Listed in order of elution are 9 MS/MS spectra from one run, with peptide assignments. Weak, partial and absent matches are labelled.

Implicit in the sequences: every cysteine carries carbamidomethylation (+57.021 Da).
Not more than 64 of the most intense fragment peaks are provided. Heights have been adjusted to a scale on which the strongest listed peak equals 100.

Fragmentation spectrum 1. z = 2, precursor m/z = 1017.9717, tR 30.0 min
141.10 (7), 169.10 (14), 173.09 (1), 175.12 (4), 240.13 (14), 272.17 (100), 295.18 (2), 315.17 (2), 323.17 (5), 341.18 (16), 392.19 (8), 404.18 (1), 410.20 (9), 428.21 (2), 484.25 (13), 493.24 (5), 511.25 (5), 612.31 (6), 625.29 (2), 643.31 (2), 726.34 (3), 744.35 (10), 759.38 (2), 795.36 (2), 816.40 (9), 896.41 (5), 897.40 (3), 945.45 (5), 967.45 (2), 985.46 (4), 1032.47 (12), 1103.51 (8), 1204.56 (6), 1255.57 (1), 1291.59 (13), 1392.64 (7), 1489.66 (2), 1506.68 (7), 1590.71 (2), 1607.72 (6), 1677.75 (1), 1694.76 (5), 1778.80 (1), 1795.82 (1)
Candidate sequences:
- [+26.0157]-AAATSTNTSTASEGFQPDPR (moderate, 80%)
Annotation:
141.10 7 a2
169.10 14 b2
173.09 1 int. AT
175.12 4 y1
240.13 14 b3
272.17 100 y2
295.18 2 ?
315.17 2 ?
323.17 5 b4-H2O
341.18 16 b4
392.19 8 ?
404.18 1 int. TSTN
410.20 9 b5-H2O
428.21 2 b5
484.25 13 y4
493.24 5 ?
511.25 5 b6-H2O
612.31 6 y5
625.29 2 b7-H2O
643.31 2 b7
726.34 3 b8-H2O
744.35 10 b8
759.38 2 y6
795.36 2 y15-H2O^2
816.40 9 y7
896.41 5 ?
897.40 3 ?
945.45 5 y8
967.45 2 ?
985.46 4 b11-H2O
1032.47 12 y9
1103.51 8 y10
1204.56 6 y11
1255.57 1 ?
1291.59 13 y12
1392.64 7 y13
1489.66 2 y14-NH3
1506.68 7 y14
1590.71 2 y15-NH3
1607.72 6 y15
1677.75 1 y16-NH3
1694.76 5 y16
1778.80 1 ?
1795.82 1 y17

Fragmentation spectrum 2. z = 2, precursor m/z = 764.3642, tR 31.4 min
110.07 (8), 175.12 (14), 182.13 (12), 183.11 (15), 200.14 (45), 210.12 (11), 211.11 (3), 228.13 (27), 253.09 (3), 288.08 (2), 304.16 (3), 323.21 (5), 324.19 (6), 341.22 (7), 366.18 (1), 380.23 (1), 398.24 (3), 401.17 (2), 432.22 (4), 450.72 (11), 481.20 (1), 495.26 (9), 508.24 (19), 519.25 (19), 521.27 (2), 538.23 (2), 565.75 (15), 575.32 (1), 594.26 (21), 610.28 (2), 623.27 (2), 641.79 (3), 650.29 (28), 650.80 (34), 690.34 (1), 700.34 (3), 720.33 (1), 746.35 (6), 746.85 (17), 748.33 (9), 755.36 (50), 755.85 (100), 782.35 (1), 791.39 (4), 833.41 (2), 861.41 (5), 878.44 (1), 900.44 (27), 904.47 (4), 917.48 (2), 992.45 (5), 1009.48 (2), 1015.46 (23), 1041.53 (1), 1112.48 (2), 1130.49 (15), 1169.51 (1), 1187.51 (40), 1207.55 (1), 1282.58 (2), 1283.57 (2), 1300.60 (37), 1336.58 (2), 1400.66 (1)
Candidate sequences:
- QVLGN[+0.9840]DHLMSQER (very high, 99%)
Molecular formula: C62H102N20O23S
Residues the ladder does not order: H7-L8
Annotation:
110.07 8 H immonium
175.12 14 y1
182.13 12 ?
183.11 15 ?
200.14 45 a2
210.12 11 b2-H2O
211.11 3 b2-NH3
228.13 27 b2
253.09 3 int. DH
288.08 2 int. GN[+0.9840]D
304.16 3 y2
323.21 5 b3-H2O
324.19 6 b3-NH3
341.22 7 b3
366.18 1 int. DHL
380.23 1 b4-H2O
398.24 3 b4
401.17 2 int. LGN[+0.9840]D
432.22 4 y3
450.72 11 y7^2
481.20 1 int. N[+0.9840]DHL
495.26 9 b5-H2O
508.24 19 y8^2
519.25 19 y4
521.27 2 ?
538.23 2 ?
565.75 15 y9^2
575.32 1 ?
594.26 21 y10^2
610.28 2 b6-H2O
623.27 2 ?
641.79 3 y11-H2O^2
650.29 28 y5
650.80 34 y11^2
690.34 1 ?
700.34 3 y12^2
720.33 1 ?
746.35 6 y6-NH3
746.85 17 ?
748.33 9 b7-NH3
755.36 50 precursor-H2O^2
755.85 100 precursor-NH3^2
782.35 1 ?
791.39 4 ?
833.41 2 ?
861.41 5 b8-NH3
878.44 1 b8
900.44 27 y7
904.47 4 ?
917.48 2 ?
992.45 5 b9-NH3
1009.48 2 b9
1015.46 23 y8
1041.53 1 ?
1112.48 2 y9-H2O
1130.49 15 y9
1169.51 1 y10-H2O
1187.51 40 y10
1207.55 1 b11-NH3
1282.58 2 y11-H2O
1283.57 2 y11-NH3
1300.60 37 y11
1336.58 2 b12-NH3
1400.66 1 ?

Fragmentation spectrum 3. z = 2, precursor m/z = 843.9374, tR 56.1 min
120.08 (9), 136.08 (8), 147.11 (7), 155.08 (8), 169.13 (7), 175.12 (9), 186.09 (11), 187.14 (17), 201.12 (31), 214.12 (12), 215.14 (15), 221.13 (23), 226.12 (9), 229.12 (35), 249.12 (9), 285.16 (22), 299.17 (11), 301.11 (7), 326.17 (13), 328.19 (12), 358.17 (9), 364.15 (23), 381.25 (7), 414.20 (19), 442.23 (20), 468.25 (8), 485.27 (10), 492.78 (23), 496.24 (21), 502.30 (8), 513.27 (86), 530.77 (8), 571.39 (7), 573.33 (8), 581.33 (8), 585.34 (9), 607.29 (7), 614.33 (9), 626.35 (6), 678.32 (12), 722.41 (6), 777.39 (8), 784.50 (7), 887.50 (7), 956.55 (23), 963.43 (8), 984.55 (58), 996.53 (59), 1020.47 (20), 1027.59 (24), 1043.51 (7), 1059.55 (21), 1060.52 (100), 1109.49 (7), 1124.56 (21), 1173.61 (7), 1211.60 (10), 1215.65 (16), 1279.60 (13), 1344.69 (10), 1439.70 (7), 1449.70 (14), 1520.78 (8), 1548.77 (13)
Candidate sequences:
- DIVNAIPWVAM[+15.9949]QQGK selected as M+1 (very high, 99%)
Molecular formula: C75H120N20O22S
Residues the ladder does not order: D1-I2, P7-W8, M11-G14
Annotation:
120.08 9 ?
136.08 8 ?
147.11 7 y1
155.08 8 ?
169.13 7 ?
175.12 9 ?
186.09 11 ?
187.14 17 ?
201.12 31 a2
214.12 12 ?
215.14 15 ?
221.13 23 ?
226.12 9 ?
229.12 35 b2
249.12 9 ?
285.16 22 int. VNA
299.17 11 int. NAI
301.11 7 ?
326.17 13 ?
328.19 12 b3
358.17 9 ?
364.15 23 ?
381.25 7 ?
414.20 19 ?
442.23 20 b4
468.25 8 ?
485.27 10 a5
492.78 23 ?
496.24 21 b5-NH3
502.30 8 ?
513.27 86 b5
530.77 8 y9^2
571.39 7 ?
573.33 8 ?
581.33 8 ?
585.34 9 ?
607.29 7 y5
614.33 9 y6-CH4SO
626.35 6 b6
678.32 12 y6
722.41 6 ?
777.39 8 y7
784.50 7 ?
887.50 7 ?
956.55 23 ?
963.43 8 ?
984.55 58 ?
996.53 59 y9-CH4SO
1020.47 20 ?
1027.59 24 ?
1043.51 7 ?
1059.55 21 ?
1060.52 100 y9
1109.49 7 ?
1124.56 21 ?
1173.61 7 y10
1211.60 10 ?
1215.65 16 ?
1279.60 13 ?
1344.69 10 ?
1439.70 7 ?
1449.70 14 ?
1520.78 8 ?
1548.77 13 ?

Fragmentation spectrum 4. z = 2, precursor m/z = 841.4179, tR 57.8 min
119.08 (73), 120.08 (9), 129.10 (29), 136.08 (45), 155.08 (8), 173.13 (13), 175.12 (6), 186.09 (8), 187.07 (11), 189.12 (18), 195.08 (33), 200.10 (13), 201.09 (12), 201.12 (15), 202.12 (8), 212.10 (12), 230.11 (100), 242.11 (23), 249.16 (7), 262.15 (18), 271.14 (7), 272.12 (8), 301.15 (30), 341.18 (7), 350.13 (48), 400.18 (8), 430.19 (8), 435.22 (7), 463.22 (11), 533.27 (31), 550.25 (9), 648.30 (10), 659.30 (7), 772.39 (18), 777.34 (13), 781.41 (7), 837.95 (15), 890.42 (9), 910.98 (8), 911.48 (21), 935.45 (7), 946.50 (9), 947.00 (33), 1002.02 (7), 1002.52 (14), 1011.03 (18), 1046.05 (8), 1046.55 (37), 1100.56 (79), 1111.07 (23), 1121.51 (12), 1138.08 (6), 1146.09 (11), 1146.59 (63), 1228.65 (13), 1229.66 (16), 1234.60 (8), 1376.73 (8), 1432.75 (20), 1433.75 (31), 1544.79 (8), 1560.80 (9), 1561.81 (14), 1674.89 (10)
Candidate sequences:
- GEYLSGSQLDALSATVA (high, 90%)
Molecular formula: C72H116N18O28
Residues the ladder does not order: G1-E2, G6-L9, D10-A11, S13-T15, V16-A17
Annotation:
119.08 73 ?
120.08 9 ?
129.10 29 ?
136.08 45 Y immonium
155.08 8 ?
173.13 13 ?
175.12 6 ?
186.09 8 ?
187.07 11 b2
189.12 18 y2
195.08 33 ?
200.10 13 ?
201.09 12 ?
201.12 15 ?
202.12 8 ?
212.10 12 ?
230.11 100 ?
242.11 23 ?
249.16 7 ?
262.15 18 ?
271.14 7 ?
272.12 8 ?
301.15 30 ?
341.18 7 ?
350.13 48 b3
400.18 8 ?
430.19 8 ?
435.22 7 a4
463.22 11 b4
533.27 31 ?
550.25 9 b5
648.30 10 ?
659.30 7 ?
772.39 18 ?
777.34 13 ?
781.41 7 ?
837.95 15 ?
890.42 9 ?
910.98 8 ?
911.48 21 ?
935.45 7 b9
946.50 9 ?
947.00 33 ?
1002.02 7 ?
1002.52 14 ?
1011.03 18 ?
1046.05 8 ?
1046.55 37 ?
1100.56 79 ?
1111.07 23 ?
1121.51 12 b11
1138.08 6 ?
1146.09 11 ?
1146.59 63 ?
1228.65 13 ?
1229.66 16 ?
1234.60 8 b12
1376.73 8 ?
1432.75 20 ?
1433.75 31 ?
1544.79 8 ?
1560.80 9 ?
1561.81 14 ?
1674.89 10 ?

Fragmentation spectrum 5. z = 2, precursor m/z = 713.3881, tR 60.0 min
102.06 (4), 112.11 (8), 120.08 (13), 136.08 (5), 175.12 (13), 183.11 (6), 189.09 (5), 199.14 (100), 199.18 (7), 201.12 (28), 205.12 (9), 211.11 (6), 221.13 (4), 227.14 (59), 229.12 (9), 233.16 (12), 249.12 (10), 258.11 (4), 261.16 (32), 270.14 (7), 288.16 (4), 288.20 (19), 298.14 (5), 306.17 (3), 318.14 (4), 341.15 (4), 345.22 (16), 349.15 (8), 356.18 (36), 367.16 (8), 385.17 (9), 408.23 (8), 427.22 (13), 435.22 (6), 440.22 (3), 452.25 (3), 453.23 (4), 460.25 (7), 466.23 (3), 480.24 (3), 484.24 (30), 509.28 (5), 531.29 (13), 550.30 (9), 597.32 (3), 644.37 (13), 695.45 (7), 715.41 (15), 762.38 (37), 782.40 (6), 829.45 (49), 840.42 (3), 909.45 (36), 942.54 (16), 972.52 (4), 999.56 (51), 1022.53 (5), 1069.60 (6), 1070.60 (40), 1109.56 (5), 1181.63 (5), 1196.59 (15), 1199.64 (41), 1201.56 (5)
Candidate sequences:
- [+26.0157]-SLEAGINALADAVR (moderate, 75%)
Annotation:
102.06 4 E immonium
112.11 8 ?
120.08 13 ?
136.08 5 ?
175.12 13 y1
183.11 6 ?
189.09 5 ?
199.14 100 a2
199.18 7 ?
201.12 28 ?
205.12 9 ?
211.11 6 ?
221.13 4 ?
227.14 59 b2
229.12 9 ?
233.16 12 ?
249.12 10 ?
258.11 4 int. EAG
261.16 32 ?
270.14 7 ?
288.16 4 ?
288.20 19 ?
298.14 5 ?
306.17 3 ?
318.14 4 ?
341.15 4 ?
345.22 16 y3
349.15 8 ?
356.18 36 b3
367.16 8 ?
385.17 9 ?
408.23 8 ?
427.22 13 b4
435.22 6 ?
440.22 3 ?
452.25 3 ?
453.23 4 ?
460.25 7 y4
466.23 3 b5-H2O
480.24 3 ?
484.24 30 b5
509.28 5 ?
531.29 13 y5
550.30 9 ?
597.32 3 b6
644.37 13 y6
695.45 7 ?
715.41 15 y7
762.38 37 ?
782.40 6 b8
829.45 49 y8
840.42 3 ?
909.45 36 ?
942.54 16 y9
972.52 4 ?
999.56 51 y10
1022.53 5 ?
1069.60 6 ?
1070.60 40 y11
1109.56 5 ?
1181.63 5 y12-H2O
1196.59 15 ?
1199.64 41 y12
1201.56 5 ?

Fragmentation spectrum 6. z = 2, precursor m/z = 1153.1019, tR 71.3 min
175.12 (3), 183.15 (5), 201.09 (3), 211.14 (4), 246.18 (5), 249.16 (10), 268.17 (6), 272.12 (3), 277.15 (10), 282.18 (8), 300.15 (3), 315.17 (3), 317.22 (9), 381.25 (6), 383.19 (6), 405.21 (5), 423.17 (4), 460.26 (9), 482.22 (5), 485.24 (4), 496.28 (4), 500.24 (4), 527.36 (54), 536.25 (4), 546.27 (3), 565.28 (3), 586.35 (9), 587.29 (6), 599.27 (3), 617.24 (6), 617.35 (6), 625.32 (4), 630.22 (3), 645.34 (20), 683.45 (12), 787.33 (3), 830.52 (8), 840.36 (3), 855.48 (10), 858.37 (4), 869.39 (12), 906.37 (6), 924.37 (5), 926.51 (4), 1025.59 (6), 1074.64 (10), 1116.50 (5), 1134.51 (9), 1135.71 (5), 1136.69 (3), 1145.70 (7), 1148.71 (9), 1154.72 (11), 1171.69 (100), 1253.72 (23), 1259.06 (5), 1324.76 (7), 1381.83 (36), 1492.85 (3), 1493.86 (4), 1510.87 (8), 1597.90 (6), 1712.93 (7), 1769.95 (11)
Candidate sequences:
- YLAGMGN[+0.9840]SEPLPPFFGVPIAVK (very high, 99%)
Molecular formula: C110H165N23O29S
Residues the ladder does not order: Y1-L2, A3-G4, P10-L11, P13-F14, G16-V17, P18-I19, V21-K22
Annotation:
175.12 3 ?
183.15 5 int. PL-CO
201.09 3 ?
211.14 4 int. PL
246.18 5 y2
249.16 10 a2
268.17 6 ?
272.12 3 ?
277.15 10 b2
282.18 8 int. PIA
300.15 3 ?
315.17 3 ?
317.22 9 y3
381.25 6 int. VPIA
383.19 6 ?
405.21 5 b4
423.17 4 ?
460.26 9 ?
482.22 5 ?
485.24 4 ?
496.28 4 ?
500.24 4 ?
527.36 54 y5
536.25 4 b5
546.27 3 int. PPFFG
565.28 3 ?
586.35 9 y11^2
587.29 6 ?
599.27 3 ?
617.24 6 ?
617.35 6 ?
625.32 4 ?
630.22 3 ?
645.34 20 int. PPFFGV
683.45 12 y7
787.33 3 ?
830.52 8 y8
840.36 3 ?
855.48 10 ?
858.37 4 ?
869.39 12 ?
906.37 6 b9-H2O
924.37 5 b9
926.51 4 ?
1025.59 6 ?
1074.64 10 y10
1116.50 5 b11-H2O
1134.51 9 b11
1135.71 5 ?
1136.69 3 ?
1145.70 7 ?
1148.71 9 ?
1154.72 11 ?
1171.69 100 y11
1253.72 23 ?
1259.06 5 ?
1324.76 7 ?
1381.83 36 y13
1492.85 3 y14-H2O
1493.86 4 y14-H2O isotope
1510.87 8 y14
1597.90 6 y15
1712.93 7 y16
1769.95 11 y17

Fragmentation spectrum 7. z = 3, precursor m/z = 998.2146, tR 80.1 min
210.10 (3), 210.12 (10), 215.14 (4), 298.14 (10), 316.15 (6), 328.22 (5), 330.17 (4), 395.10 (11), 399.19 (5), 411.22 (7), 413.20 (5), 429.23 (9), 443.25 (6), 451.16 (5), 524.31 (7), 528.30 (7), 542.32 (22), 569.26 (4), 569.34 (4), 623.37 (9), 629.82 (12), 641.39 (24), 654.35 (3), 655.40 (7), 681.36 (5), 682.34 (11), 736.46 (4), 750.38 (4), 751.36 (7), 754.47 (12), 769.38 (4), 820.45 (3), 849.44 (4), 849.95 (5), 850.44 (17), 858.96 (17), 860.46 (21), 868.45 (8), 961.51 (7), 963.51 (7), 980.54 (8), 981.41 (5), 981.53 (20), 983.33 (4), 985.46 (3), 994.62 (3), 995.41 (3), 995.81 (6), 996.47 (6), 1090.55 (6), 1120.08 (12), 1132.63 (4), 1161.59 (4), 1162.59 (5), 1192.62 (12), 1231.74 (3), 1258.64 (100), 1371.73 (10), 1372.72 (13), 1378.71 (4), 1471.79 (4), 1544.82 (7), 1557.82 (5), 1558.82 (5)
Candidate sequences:
- VDTLIVIPN[+0.9840]N[+0.9840]QLLSVIPAETPLQEAFR (low, 55%)
- VDTLIVIPN[+0.9840]NQ[+0.9840]LLSVIPAETPLQEAFR (very low, 15%)
- VDTLIVIPNN[+0.9840]Q[+0.9840]LLSVIPAETPLQEAFR (very low, 10%)
Annotation under the best match:
210.10 3 ?
210.12 10 ?
215.14 4 int. TL
298.14 10 b3-H2O
316.15 6 b3
328.22 5 int. TLI
330.17 4 int. DTL
395.10 11 ?
399.19 5 int. PAET
411.22 7 b4-H2O
413.20 5 ?
429.23 9 b4
443.25 6 int. DTLI
451.16 5 ?
524.31 7 b5-H2O
528.30 7 ?
542.32 22 b5
569.26 4 int. PN[+0.9840]N[+0.9840]QL
569.34 4 ?
623.37 9 b6-H2O
629.82 12 y11^2
641.39 24 b6
654.35 3 ?
655.40 7 ?
681.36 5 ?
682.34 11 int. PN[+0.9840]N[+0.9840]QLL
736.46 4 b7-H2O
750.38 4 ?
751.36 7 ?
754.47 12 b7
769.38 4 ?
820.45 3 ?
849.44 4 ?
849.95 5 ?
850.44 17 ?
858.96 17 ?
860.46 21 y7
868.45 8 ?
961.51 7 y8
963.51 7 ?
980.54 8 ?
981.41 5 ?
981.53 20 ?
983.33 4 ?
985.46 3 ?
994.62 3 ?
995.41 3 ?
995.81 6 ?
996.47 6 ?
1090.55 6 y9
1120.08 12 y20^2
1132.63 4 ?
1161.59 4 y10
1162.59 5 y10 isotope
1192.62 12 b11-NH3
1231.74 3 ?
1258.64 100 y11
1371.73 10 y12
1372.72 13 y12 isotope
1378.71 4 ?
1471.79 4 ?
1544.82 7 ?
1557.82 5 y14
1558.82 5 y14 isotope

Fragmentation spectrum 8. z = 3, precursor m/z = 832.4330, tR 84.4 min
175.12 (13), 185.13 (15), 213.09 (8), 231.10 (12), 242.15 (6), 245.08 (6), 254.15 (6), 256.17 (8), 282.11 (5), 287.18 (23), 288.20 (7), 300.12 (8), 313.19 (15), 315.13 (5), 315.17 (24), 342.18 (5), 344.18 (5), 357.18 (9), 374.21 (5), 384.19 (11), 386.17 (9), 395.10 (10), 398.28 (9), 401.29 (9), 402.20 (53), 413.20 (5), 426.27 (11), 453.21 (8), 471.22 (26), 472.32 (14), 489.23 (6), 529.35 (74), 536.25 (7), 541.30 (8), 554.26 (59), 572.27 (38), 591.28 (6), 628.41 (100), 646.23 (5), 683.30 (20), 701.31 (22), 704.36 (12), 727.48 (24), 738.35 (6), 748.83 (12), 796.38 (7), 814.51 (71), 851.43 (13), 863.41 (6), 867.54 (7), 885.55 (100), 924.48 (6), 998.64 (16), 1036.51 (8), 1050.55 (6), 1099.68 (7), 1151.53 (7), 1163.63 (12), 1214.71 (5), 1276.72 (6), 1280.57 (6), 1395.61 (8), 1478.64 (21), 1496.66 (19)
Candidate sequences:
- AIAGLDYFGQDEDTIASVVGALLR selected as M+1 (very high, 99%)
Molecular formula: C111H176N28O37
Residues the ladder does not order: A1-I2, G9-Q10
Annotation:
175.12 13 y1
185.13 15 b2
213.09 8 ?
231.10 12 ?
242.15 6 int. IAG
245.08 6 int. DE
254.15 6 ?
256.17 8 b3
282.11 5 ?
287.18 23 ?
288.20 7 y2
300.12 8 ?
313.19 15 b4
315.13 5 ?
315.17 24 ?
342.18 5 ?
344.18 5 ?
357.18 9 int. AGLD
374.21 5 ?
384.19 11 ?
386.17 9 ?
395.10 10 ?
398.28 9 a5
401.29 9 y3
402.20 53 ?
413.20 5 ?
426.27 11 b5
453.21 8 ?
471.22 26 ?
472.32 14 y4
489.23 6 ?
529.35 74 y5
536.25 7 ?
541.30 8 b6
554.26 59 ?
572.27 38 ?
591.28 6 ?
628.41 100 y6
646.23 5 ?
683.30 20 ?
701.31 22 ?
704.36 12 b7
727.48 24 y7
738.35 6 ?
748.83 12 ?
796.38 7 ?
814.51 71 y8
851.43 13 b8
863.41 6 ?
867.54 7 y9-H2O
885.55 100 y9
924.48 6 ?
998.64 16 y10
1036.51 8 b10
1050.55 6 ?
1099.68 7 y11
1151.53 7 b11
1163.63 12 ?
1214.71 5 y12
1276.72 6 ?
1280.57 6 b12
1395.61 8 b13
1478.64 21 b14-H2O
1496.66 19 b14

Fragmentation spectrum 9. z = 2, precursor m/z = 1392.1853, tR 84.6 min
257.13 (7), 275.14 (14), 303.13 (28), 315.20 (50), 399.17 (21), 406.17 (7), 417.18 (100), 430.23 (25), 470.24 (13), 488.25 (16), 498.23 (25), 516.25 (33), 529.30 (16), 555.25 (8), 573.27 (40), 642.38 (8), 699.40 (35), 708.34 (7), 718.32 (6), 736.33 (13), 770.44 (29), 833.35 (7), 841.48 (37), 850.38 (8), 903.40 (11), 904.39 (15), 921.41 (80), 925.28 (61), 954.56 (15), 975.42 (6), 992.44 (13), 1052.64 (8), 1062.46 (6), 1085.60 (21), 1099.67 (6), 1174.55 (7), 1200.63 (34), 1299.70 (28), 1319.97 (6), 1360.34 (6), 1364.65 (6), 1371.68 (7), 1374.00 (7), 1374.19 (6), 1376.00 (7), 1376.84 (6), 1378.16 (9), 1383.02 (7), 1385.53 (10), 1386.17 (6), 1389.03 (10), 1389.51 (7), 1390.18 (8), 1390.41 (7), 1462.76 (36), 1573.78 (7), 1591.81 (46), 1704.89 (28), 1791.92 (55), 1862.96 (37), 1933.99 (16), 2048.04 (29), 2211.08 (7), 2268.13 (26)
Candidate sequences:
- [+26.0157]-EFNVGYNAASLEYVDMLAAGIVDPAK (moderate, 80%)
Annotation:
257.13 7 ?
275.14 14 a2
303.13 28 b2
315.20 50 y3
399.17 21 b3-H2O
406.17 7 int. GYNA
417.18 100 b3
430.23 25 y4
470.24 13 ?
488.25 16 a4
498.23 25 b4-H2O
516.25 33 b4
529.30 16 y5
555.25 8 b5-H2O
573.27 40 b5
642.38 8 y6
699.40 35 y7
708.34 7 a6
718.32 6 b6-H2O
736.33 13 b6
770.44 29 y8
833.35 7 b7-NH3
841.48 37 y9
850.38 8 b7
903.40 11 b8-H2O
904.39 15 b8-NH3
921.41 80 b8
925.28 61 ?
954.56 15 y10
975.42 6 b9-NH3
992.44 13 b9
1052.64 8 ?
1062.46 6 b10-NH3
1085.60 21 y11
1099.67 6 ?
1174.55 7 b11-H2O
1200.63 34 y12
1299.70 28 y13
1319.97 6 ?
1360.34 6 ?
1364.65 6 ?
1371.68 7 ?
1374.00 7 ?
1374.19 6 ?
1376.00 7 ?
1376.84 6 ?
1378.16 9 ?
1383.02 7 ?
1385.53 10 ?
1386.17 6 ?
1389.03 10 ?
1389.51 7 ?
1390.18 8 ?
1390.41 7 ?
1462.76 36 y14
1573.78 7 y15-H2O
1591.81 46 y15
1704.89 28 y16
1791.92 55 y17
1862.96 37 y18
1933.99 16 y19
2048.04 29 y20
2211.08 7 ?
2268.13 26 y22

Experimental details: The sample comes from Synechocystis sp. PCC 6803 substr. GT-I. Sample details: strain: PCC 6803 substrain GT-I; material: cells; medium: BG-11; setting: turbidostat photobioreactor, artificial day-night light regime, 7% CO2. The protein sample was treated with trypsin for digestion. Run on Q Exactive HF, fragmented with HCD.